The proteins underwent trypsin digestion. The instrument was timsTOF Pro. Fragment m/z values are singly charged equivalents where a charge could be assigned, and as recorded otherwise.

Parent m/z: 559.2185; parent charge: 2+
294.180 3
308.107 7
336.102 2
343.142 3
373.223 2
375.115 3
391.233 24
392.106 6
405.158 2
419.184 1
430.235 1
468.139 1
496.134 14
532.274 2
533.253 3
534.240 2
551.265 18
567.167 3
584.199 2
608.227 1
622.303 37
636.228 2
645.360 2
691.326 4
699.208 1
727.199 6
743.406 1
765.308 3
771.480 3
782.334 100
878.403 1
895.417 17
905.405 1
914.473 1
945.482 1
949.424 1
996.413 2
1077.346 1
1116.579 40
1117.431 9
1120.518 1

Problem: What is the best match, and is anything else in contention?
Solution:
1. C(cys)LC(cam)AC(cam)PFK: 90%

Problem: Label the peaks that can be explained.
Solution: 294.180 -> y_2, 308.107 -> a_2, 336.102 -> b_2, 373.223 -> y_3-18, 391.233 -> y_3, 392.106 -> C(cam)AC(cam) internal, 405.158 -> C(cam)PF internal, 468.139 -> a_3, 496.134 -> b_3, 533.253 -> y_4-18, 534.240 -> y_4-17, 551.265 -> y_4, 567.167 -> b_4, 622.303 -> y_5, 699.208 -> a_5, 727.199 -> b_5, 765.308 -> y_6-17, 782.334 -> y_6, 878.403 -> y_7-17, 895.417 -> y_7, 1117.431 -> p

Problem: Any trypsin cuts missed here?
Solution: Zero missed sites.

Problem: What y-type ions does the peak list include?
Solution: y2, y3, y4, y5, y6 and y7.

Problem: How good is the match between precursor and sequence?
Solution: The expected m/z is 559.2185, making the error 0.0 ppm.

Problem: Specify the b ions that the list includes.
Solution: b2, b3, b4 and b5.